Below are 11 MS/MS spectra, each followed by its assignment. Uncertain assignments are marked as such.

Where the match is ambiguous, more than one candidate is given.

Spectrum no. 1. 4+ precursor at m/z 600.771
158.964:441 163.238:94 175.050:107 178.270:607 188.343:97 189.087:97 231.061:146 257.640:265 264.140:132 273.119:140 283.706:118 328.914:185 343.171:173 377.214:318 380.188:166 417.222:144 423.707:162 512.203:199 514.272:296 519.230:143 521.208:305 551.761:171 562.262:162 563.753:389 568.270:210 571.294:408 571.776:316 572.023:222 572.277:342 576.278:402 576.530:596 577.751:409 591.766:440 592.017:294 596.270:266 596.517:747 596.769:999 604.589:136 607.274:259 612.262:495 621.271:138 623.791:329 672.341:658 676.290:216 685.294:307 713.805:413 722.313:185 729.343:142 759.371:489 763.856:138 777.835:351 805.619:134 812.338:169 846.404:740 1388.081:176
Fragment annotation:
ion	m/z
y3 +TTR	377.214
y4 +H	514.272
y4 2+	257.640
y5 +G	571.294
y6 +T	672.341
y7 +S	759.371
y7 2+	380.188
y8 +S	846.404
y8 2+	423.707
y12 2+	623.791
b9 2+	521.208
b10 2+ +I	577.751
b11 2+ +S	621.271
b12 2+ +Q	685.294
b13 2+ +G	713.805
b14 2+ +Q	777.835
b6-H3PO4 2+	343.171
b9-H2O 2+	512.203
b11-H3PO4 2+	572.277
b11-H2O 2+	612.262
b12-H2O 2+	676.290
b15-H2O 2+	812.338
precursor-H3PO4 4+	576.278
precursor-H2O 4+	596.270
precursor-NH3 4+	596.517
int(ST)	189.087
int(SQG)	273.119
precursor-H3PO4 4+ iso1	576.530
precursor-NH3 4+ iso1	596.769
Leading candidate: S[+79.9663]ESRRSGSNISQGQSSTGHTTR
Estimated confidence: low, 45%
Lower-ranked matches: SESRRS[+79.9663]GSNISQGQSSTGHTTR (very low, 25%); SES[+79.9663]RRSGSNISQGQSSTGHTTR (very low, 15%); SESRRSGS[+79.9663]NISQGQSSTGHTTR (very low, 15%)
Same sequence; the site is what is uncertain.

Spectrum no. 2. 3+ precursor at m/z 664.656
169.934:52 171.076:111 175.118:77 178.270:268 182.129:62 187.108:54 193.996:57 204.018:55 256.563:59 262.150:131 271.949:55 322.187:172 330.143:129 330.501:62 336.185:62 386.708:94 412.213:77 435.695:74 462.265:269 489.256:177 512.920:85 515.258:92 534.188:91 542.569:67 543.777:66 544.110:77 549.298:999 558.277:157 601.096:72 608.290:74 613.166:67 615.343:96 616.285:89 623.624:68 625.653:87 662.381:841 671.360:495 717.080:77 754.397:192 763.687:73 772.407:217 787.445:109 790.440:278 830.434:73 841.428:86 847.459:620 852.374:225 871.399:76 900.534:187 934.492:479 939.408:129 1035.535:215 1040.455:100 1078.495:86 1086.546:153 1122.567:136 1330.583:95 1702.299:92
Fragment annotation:
ion	m/z
y1 +R	175.118
y2 +S	262.150
y4 +SL	462.265
y5 +S	549.298
y6 +L	662.381
y7 +Q	790.440
y8 +G	847.459
y9 +S	934.492
y10 +T	1035.535
y11 +S	1122.567
b4	489.256
b7 2+ +S[+79.9663]IT	435.695
b12	1330.583
y8-NH3	830.434
b5-H3PO4	558.277
b6-H3PO4	671.360
b6-H3PO4 2+	336.185
b7-H3PO4	772.407
b7-H2O	852.374
b7-H3PO4 2+	386.708
b8-H2O	939.408
b9-H2O	1040.455
Leading candidate: NRAFS[+79.9663]ITSTSGQLSSLSR
Estimated confidence: very high, 99%
Lower-ranked matches: none close

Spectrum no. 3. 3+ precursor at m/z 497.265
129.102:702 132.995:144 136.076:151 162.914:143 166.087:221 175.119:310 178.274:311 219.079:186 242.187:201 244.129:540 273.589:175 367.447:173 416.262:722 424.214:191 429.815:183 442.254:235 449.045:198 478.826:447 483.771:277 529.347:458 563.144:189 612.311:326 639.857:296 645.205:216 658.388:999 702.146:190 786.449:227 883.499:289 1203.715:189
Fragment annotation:
ion	m/z
y1 +R	175.119
y3 +LQ	416.262
y4 +I	529.347
y5 +E	658.388
y6 +Q	786.449
y7 +P	883.499
y7 2+	442.254
b2 +IK	242.187
y8-H2O 2+	483.771
y11-H3PO4 2+	639.857
int(PTPQ)	424.214
Leading candidate: IKS[+79.9663]PTPQEILQR
Estimated confidence: low, 50%
Lower-ranked matches: IKSPT[+79.9663]PQEILQR (low, 50%)
Same sequence; the site is what is uncertain.

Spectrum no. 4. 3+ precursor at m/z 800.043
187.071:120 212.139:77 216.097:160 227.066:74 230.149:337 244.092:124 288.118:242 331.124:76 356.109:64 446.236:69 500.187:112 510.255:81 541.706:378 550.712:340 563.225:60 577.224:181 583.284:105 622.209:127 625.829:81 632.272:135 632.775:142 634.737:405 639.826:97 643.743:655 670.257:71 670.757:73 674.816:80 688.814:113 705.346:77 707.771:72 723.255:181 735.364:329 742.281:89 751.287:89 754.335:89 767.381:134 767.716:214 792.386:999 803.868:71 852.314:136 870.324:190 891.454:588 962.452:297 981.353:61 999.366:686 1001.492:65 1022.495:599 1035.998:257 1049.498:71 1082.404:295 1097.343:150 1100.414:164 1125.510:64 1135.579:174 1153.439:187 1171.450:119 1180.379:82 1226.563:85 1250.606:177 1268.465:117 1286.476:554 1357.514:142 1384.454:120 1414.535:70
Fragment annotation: none
Leading candidate: none found

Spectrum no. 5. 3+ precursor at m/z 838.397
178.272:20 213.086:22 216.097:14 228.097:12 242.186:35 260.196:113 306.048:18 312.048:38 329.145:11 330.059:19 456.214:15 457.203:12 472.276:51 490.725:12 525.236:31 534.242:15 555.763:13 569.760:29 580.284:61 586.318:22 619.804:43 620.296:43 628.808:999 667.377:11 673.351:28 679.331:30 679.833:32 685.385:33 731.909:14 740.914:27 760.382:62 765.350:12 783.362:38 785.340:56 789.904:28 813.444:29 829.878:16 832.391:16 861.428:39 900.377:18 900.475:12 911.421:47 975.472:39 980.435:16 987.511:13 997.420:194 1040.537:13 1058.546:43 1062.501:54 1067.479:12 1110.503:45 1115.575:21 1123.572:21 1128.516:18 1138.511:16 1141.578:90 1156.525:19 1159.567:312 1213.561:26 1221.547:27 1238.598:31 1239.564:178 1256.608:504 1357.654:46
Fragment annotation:
ion	m/z
y2 +IK	260.196
y4 +PD	472.276
y5 +N	586.318
y6 +S	673.351
y7 +S	760.382
y8 +T	861.428
y9 +N	975.472
y10 +S	1062.501
y11 2+ +P	580.284
y12 +P	1256.608
y12 2+	628.808
y13 +T	1357.654
y13 2+	679.331
b2 +IK	242.186
b7	783.362
b8 +Q	911.421
b8 2+	456.214
b11 +SSA	1156.525
y12-H2O	1238.598
y12-H2O 2+	619.804
b7-H3PO4	685.385
b7-H2O	765.350
b8-H3PO4	813.444
b9-H3PO4	900.475
b9-H2O	980.435
b9-H2O 2+	490.725
b10-H3PO4	987.511
b10-H2O	1067.479
b10-H2O 2+	534.242
b11-H3PO4	1058.546
b11-H2O	1138.511
b11-H2O 2+	569.760
b12-H2O	1239.564
a11	1128.516
precursor-H2O 3+	832.391
int(PD)	213.086
int(QS)	216.097
y12-H2O 2+ iso1	620.296
y13 2+ iso1	679.833
Leading candidate: IKS[+79.9663]STSVQSSATPPSNTSSNPDIK
Estimated confidence: very low, 35%
Lower-ranked matches: IKSS[+79.9663]TSVQSSATPPSNTSSNPDIK (very low, 35%); IKSST[+79.9663]SVQSSATPPSNTSSNPDIK (very low, 15%); IKSSTS[+79.9663]VQSSATPPSNTSSNPDIK (very low, 10%)
Same sequence; the site is what is uncertain.

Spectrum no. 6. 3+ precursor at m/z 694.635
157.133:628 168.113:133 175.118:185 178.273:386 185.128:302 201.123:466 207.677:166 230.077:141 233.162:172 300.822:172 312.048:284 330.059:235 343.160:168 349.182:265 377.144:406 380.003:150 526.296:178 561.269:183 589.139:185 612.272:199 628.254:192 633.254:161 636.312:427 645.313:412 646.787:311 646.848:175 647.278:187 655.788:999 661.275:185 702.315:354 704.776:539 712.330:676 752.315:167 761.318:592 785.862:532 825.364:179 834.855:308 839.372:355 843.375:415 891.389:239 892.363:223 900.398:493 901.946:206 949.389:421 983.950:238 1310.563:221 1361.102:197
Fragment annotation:
ion	m/z
y1 +R	175.118
y3 +SS	349.182
y6 +THD	702.315
y7 +H	839.372
y12 2+	704.776
y13 2+ +L	761.318
y14 2+ +F	834.855
y15 2+ +D	892.363
y16 2+ +N	949.389
y16 3+	633.254
b2 +AL	185.128
b5 +NDF	561.269
y11-H3PO4 2+	612.272
y12-H3PO4	1310.563
y12-H3PO4 2+	655.788
y13-H3PO4 2+	712.330
y13-H2O 2+	752.315
y14-H3PO4 2+	785.862
y15-H3PO4 2+	843.375
y16-H3PO4 2+	900.398
a2	157.133
int(LS)	201.123
int(ND)	230.077
int(LND)	343.160
int(NDF)	377.144
Leading candidate: ALNDFLSS[+79.9663]ESVHTHDSSR
Estimated confidence: low, 55%
Lower-ranked matches: ALNDFLSSES[+79.9663]VHTHDSSR (low, 40%)
Same sequence; the site is what is uncertain.

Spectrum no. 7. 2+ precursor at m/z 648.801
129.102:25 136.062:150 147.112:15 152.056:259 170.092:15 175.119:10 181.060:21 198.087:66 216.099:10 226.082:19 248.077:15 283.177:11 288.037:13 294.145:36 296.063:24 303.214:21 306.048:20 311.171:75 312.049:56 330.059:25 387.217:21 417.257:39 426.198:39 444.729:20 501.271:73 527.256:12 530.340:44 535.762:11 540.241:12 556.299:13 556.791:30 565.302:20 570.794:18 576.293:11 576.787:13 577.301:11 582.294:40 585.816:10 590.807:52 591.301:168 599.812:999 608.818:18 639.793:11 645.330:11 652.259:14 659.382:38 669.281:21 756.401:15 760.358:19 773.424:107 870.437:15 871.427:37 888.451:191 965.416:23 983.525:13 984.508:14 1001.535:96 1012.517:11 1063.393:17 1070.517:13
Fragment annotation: none
Leading candidate: no peptide assigned

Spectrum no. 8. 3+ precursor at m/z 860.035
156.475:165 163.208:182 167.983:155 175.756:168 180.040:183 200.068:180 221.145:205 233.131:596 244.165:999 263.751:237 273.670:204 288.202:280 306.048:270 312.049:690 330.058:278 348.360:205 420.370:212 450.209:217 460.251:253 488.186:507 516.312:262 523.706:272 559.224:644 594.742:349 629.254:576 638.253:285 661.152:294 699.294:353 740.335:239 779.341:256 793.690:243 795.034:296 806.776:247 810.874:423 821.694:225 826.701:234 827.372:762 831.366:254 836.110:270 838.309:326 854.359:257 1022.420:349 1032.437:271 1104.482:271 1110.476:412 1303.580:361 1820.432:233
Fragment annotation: none
Leading candidate: unidentified

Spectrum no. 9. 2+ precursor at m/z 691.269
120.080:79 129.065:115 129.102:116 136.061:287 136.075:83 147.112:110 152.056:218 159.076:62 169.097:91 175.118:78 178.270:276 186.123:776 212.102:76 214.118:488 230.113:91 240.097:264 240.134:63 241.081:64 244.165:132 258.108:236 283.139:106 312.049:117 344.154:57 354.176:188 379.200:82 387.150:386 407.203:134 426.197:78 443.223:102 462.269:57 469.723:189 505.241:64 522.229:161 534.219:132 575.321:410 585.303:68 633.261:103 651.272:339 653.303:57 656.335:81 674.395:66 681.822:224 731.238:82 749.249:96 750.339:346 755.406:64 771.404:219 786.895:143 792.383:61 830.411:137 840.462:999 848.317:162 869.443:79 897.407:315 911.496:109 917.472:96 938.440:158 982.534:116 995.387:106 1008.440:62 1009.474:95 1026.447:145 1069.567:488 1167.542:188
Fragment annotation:
ion	m/z
y1 +R	175.118
y5	749.249
y6 +V	848.317
y7 +F	995.387
b2 +[+42.0106]-SQ	258.108
b3 +E	387.150
b4 +F	534.219
y3-H3PO4	407.203
y4-H3PO4	522.229
y5-H3PO4	651.272
y5-H2O	731.238
y6-H3PO4	750.339
y7-H3PO4	897.407
y8-H3PO4	1026.447
b2-H2O	240.097
b2-NH3	241.081
a2	230.113
imm. F	120.080
imm. Y	136.075
Leading candidate: [+42.0106]-SQEFVEDYS[+79.9663]R
Estimated confidence: very high, 99%
Lower-ranked matches: none close

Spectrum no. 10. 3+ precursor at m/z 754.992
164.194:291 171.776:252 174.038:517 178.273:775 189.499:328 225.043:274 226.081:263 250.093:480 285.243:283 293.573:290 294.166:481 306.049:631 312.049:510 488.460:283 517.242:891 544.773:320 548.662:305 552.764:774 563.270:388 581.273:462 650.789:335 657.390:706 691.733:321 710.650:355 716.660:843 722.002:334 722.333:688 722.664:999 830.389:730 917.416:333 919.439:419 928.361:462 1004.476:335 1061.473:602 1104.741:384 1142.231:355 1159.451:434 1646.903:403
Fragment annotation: none
Leading candidate: none found

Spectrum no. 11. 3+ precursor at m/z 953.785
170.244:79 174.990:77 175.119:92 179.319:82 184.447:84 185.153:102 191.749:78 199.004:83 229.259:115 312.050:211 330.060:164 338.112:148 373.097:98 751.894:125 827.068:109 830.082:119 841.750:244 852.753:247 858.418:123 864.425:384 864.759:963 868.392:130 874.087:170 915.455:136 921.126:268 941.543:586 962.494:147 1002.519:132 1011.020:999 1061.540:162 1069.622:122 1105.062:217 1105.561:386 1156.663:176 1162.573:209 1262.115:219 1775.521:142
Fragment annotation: none
Leading candidate: none found

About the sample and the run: The study covers Saccharomyces cerevisiae and Homo sapiens. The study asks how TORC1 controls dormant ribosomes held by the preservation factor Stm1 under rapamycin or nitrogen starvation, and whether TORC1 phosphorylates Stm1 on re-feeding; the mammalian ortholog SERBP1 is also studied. Cells lysed in guanidine HCl, reduced, alkylated with chloroacetamide, trypsin digested, C18 desalted, Fe(III)-IMAC phosphopeptide enrichment; EASY-nLC 1200 C18 nanoLC, Orbitrap Fusion Lumos DDA with HCD and Orbitrap MS2. The peptides were measured on Orbitrap Fusion Lumos.